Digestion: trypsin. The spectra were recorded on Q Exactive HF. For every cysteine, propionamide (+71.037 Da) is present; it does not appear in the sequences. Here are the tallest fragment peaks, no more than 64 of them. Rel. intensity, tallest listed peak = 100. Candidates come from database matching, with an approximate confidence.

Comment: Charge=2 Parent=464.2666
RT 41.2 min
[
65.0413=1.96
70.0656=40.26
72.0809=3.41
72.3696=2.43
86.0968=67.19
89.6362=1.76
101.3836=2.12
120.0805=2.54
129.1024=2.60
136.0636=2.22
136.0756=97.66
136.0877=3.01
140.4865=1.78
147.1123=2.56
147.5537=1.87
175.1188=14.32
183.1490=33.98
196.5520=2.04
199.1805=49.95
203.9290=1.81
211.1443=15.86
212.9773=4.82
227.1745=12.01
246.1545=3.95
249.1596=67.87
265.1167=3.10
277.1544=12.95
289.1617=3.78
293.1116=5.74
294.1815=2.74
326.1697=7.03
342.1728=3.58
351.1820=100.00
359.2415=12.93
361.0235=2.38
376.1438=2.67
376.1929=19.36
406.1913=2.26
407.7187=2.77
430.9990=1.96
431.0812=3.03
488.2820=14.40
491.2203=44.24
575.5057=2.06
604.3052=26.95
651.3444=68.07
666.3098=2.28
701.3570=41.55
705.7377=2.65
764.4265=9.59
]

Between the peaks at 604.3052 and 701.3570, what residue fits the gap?
The interval measures 97.0518 and matches proline (P), residue mass 97.0528.

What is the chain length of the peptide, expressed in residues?
9 residues long.

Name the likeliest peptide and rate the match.
LLPLDSGGR - very high

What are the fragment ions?
351.1820 -> y7^2+, 86.0968 -> imm(L/I), 199.1805 -> a2, 491.2203 -> y5, 701.3570 -> y7, 70.0656 -> imm(P), 183.1490 -> int(LP-CO), 604.3052 -> y6, 376.1929 -> y4, 211.1443 -> int(LP), 175.1188 -> y1, 227.1745 -> b2, 326.1697 -> int(PLD), 289.1617 -> y3, 342.1728 -> y7-H2O^2+
Likely co-fragmented peptide: YLYEIAR [z=2] - 246.1545 -> y2, 277.1544 -> b2, 359.2415 -> y3, 488.2820 -> y4, 651.3444 -> y5, 764.4265 -> y6